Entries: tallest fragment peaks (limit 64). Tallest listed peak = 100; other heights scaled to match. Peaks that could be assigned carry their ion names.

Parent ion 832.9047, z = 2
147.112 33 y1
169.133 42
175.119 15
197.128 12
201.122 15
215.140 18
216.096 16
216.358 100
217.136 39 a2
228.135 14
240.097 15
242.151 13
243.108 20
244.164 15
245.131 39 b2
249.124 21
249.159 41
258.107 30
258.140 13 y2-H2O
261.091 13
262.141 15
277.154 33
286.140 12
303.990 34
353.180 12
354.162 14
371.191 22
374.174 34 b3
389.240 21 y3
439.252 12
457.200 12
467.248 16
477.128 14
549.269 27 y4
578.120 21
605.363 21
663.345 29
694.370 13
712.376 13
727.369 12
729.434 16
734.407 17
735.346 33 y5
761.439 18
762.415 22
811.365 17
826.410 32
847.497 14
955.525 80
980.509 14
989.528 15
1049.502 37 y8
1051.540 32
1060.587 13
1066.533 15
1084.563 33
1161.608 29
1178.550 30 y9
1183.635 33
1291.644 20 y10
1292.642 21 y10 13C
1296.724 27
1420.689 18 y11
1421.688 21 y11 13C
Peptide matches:
1) LMELESQVWC[+57.0215]LEK [firm]
Modified residues: carbamidomethylation on C10; Formula: C73H117N17O23S2; Bond coverage: 8 of 12; Organism: Bos taurus; Stretches of unproven order: L1-M2, S6-V8, L11-E12

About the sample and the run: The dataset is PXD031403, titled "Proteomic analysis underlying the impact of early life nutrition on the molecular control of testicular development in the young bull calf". The origin of the sample is Bos taurus. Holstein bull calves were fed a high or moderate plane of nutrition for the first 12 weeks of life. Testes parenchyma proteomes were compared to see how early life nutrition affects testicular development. Sample details: material: testes parenchyma. The protease here was trypsin. Fragmentation by HCD; spectra measured on Q Exactive.